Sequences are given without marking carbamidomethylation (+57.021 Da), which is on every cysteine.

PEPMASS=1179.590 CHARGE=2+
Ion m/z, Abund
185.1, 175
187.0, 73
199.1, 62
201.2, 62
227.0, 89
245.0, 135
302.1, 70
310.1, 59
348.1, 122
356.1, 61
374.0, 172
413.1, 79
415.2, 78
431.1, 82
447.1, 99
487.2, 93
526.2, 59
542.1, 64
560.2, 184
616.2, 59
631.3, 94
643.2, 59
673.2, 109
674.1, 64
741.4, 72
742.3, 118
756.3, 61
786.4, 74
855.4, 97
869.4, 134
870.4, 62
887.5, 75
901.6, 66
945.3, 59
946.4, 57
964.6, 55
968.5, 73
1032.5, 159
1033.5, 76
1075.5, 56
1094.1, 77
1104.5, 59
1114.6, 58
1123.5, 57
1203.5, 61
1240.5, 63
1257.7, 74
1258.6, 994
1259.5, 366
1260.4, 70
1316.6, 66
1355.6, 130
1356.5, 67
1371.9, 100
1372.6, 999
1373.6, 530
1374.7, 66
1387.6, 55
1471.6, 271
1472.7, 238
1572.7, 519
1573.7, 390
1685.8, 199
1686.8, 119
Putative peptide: GEDEELLTVNPESNSLALVYR[+10.0083] 0.99
Modifications: a heavy SILAC label on R21 | Chemical formula: C95[13C]6H162N22[15N]4O38 | Share of listed intensity explained: 75% | Backbone bonds with an ion: 15 of 20 | Organism: Homo sapiens | Precursor neutral mass: 2357.165 Da
Assignments:
y1	185.1
b2	187.0
b3	302.1
y2	348.1
b4-H2O	413.1
b4	431.1
y3	447.1
b5-H2O	542.1
y4	560.2
y5	631.3
b6	673.2
b7	786.4
b8-H2O	869.4
b8-H2O 13C	870.4
b8	887.5
y8	945.3
y17++	964.6
b9-H2O	968.5
y9	1032.5
y9 13C	1033.5
y11-H2O	1240.5
y11	1258.6
y11 13C	1259.5
y12-NH3	1355.6
y12-NH3 13C	1356.5
y12	1372.6
y12 13C	1373.6
y13	1471.6
y13 13C	1472.7
y14	1572.7
y14 13C	1573.7
y15	1685.8
y15 13C	1686.8

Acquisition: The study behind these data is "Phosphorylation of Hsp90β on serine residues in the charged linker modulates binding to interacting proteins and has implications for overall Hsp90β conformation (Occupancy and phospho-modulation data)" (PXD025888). Taxon: Homo sapiens. The measurements were made on Orbitrap Fusion. MS2 resolution: low (0.5 m/z tolerance).